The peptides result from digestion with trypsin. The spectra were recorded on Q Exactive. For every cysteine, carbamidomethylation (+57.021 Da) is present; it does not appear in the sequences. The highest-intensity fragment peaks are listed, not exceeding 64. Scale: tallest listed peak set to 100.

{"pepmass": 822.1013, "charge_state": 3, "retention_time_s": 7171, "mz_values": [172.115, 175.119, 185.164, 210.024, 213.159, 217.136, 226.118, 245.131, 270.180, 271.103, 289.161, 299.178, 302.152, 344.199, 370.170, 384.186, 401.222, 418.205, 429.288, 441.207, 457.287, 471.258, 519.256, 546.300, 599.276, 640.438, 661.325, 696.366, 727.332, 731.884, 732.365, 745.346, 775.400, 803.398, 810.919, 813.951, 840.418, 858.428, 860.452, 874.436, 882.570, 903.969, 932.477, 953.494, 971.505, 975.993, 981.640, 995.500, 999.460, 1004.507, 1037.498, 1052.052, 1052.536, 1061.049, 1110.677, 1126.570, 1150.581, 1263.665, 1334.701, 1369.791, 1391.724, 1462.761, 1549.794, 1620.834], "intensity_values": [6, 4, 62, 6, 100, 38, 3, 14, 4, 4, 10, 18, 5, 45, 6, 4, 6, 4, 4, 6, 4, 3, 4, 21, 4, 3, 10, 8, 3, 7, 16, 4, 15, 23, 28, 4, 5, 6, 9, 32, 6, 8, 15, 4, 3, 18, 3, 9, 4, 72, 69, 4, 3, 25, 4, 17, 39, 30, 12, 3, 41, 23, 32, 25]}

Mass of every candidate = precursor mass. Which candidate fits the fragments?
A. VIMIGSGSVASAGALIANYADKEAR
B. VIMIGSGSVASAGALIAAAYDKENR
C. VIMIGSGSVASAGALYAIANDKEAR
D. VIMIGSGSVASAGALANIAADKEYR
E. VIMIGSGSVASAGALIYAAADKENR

E.

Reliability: 99%
Labelled peaks:
y1: 175.119
y2: 289.161
y3: 418.205
y4: 546.300
y5: 661.325
y6: 732.365
y7: 803.398
y8: 874.436
y9: 1037.498
y9++: 519.256
y10: 1150.581
y11: 1263.665
y12: 1334.701
y13: 1391.724
y13++: 696.366
y14: 1462.761
y14++: 731.884
y15: 1549.794
y15++: 775.400
y16: 1620.834
y16++: 810.919
y17++: 860.452
y18++: 903.969
y19++: 932.477
y20++: 975.993
y21++: 1004.507
y22++: 1061.049
y23++: 1126.570
b2: 213.159
b3: 344.199
b4: 457.287
y21-H2O++: 995.500
y22-H2O++: 1052.052
y22-NH3++: 1052.536
a2: 185.164
a4: 429.288
internal-IM-CO: 217.136
internal-IM: 245.131
internal-MIG: 302.152